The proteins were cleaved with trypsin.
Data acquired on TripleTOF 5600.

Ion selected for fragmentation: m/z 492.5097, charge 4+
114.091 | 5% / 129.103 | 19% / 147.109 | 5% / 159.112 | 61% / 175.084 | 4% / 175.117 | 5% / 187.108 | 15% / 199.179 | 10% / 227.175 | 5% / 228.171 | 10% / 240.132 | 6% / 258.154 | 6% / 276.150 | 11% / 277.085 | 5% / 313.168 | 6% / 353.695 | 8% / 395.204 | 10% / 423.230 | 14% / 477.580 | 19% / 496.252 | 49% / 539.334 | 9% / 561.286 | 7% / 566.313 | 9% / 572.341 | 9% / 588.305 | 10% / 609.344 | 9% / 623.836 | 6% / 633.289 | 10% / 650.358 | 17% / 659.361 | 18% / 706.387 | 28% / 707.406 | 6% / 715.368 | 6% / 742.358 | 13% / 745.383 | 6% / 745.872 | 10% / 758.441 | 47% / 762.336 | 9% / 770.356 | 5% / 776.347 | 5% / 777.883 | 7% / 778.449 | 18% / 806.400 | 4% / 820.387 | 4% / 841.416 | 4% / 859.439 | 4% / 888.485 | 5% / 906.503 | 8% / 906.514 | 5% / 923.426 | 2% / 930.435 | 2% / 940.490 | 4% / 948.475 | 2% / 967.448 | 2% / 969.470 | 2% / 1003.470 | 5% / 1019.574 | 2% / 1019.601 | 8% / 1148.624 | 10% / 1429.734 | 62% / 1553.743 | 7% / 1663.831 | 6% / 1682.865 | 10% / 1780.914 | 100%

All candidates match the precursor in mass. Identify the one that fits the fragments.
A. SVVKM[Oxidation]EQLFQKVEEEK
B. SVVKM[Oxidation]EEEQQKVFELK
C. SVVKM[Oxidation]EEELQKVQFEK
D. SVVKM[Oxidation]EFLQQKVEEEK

Option C: SVVKM[Oxidation]EEELQKVQFEK.

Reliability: high, 99%
Labelled peaks: 129.10 (y1-H2O) | 159.11 (a2) | 187.11 (b2) | 276.15 (y2) | 423.23 (y3) | 561.29 (y13+++) | 566.31 (y9-NH3++) | 650.36 (y5) | 778.45 (y6) | 841.42 (y13++) | 888.49 (y7-H2O) | 906.50 (y7) | 930.44 (b8-H2O) | 940.49 (y15++) | 1019.60 (y8) | 1148.62 (y9) | 1553.74 (y12) | 1663.83 (y13-H2O) | 1780.91 (y14)